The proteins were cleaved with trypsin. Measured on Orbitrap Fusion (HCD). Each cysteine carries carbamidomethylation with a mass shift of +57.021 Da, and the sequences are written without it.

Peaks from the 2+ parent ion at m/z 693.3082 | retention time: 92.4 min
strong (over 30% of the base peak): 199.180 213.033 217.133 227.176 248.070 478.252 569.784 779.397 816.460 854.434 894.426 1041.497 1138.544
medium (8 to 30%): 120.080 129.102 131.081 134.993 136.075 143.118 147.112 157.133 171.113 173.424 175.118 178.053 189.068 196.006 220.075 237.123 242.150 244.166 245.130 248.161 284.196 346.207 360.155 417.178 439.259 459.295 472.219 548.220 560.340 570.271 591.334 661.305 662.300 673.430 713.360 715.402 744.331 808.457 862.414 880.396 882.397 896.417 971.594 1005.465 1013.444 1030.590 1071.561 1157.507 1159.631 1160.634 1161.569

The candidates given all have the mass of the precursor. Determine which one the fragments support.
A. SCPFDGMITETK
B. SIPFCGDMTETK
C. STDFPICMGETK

A = SCPFDGMITETK.

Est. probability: 0.99
Labelled peaks: immonium F 120.080; y1-H2O 129.102; y1 147.112; a2 220.075; b2 248.070; y2 248.161; PFD internal 360.155; PFDG internal 417.178; y4 478.252; PFDGM internal 548.220; y10++ 569.784; y5 591.334; PFDGMI internal 661.305; y7 779.397; y8 894.426; y9 1041.497; y10 1138.544